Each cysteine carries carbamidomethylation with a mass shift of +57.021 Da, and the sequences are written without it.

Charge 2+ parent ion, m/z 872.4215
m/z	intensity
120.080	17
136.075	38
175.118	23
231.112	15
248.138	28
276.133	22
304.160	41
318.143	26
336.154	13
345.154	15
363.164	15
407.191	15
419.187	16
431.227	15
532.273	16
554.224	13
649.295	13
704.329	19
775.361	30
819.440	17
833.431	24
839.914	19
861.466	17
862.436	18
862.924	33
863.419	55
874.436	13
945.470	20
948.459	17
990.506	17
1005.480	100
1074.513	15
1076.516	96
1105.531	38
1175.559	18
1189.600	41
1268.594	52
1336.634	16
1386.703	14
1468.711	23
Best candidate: unknown
Measured neutral mass: 1742.828 Da

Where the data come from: The proteins had been digested by trypsin. Recorded with HCD fragmentation (instrument: Q Exactive).